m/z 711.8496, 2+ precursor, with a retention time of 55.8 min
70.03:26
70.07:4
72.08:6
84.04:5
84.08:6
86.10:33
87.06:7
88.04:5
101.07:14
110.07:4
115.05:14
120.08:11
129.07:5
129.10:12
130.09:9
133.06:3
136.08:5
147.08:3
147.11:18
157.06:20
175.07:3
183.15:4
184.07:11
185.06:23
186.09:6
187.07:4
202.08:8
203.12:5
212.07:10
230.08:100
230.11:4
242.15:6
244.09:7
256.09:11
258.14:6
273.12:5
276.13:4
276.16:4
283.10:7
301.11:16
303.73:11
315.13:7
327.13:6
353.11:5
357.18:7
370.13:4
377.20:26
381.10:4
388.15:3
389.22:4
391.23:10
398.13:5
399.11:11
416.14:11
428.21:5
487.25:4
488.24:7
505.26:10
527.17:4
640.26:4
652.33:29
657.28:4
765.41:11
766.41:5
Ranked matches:
1. DSANYAPIEAPFK, 90%
Elemental formula: C65H95N15O21; Calculated mass: 1421.6827 Da; Precursor error: +1.4 ppm; Backbone bonds with an ion: 3 of 12; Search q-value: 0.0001; Species: Fructobacillus tropaeoli; Observed mass: 1421.685 Da; Residues whose order the peaks leave open: D1-N4, Y5-A10, P11-F12
Fragment annotation: 70.07 (imm P), 84.04 (imm E-H2O), 84.08 (imm K-NH3), 86.10 (imm L/I), 87.06 (imm N), 88.04 (a1), 120.08 (imm F), 129.10 (y1-H2O), 130.09 (y1-NH3), 136.08 (imm Y), 147.11 (y1), 175.07 (a2), 185.06 (b2-H2O), 256.09 (b3-H2O), 273.12 (int(SAN)), 370.13 (b4-H2O), 388.15 (b4), 391.23 (y3)

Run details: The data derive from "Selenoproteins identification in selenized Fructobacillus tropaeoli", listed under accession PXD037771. Sample from Fructobacillus tropaeoli. Sample details: strain: CRL 2034; material: cell-free extract; medium: MRSf; time: 24 h growth; extract: size-exclusion chromatography selenium peak fraction, trypsin digest. The digestion used trypsin. Setup: Q Exactive HF, HCD.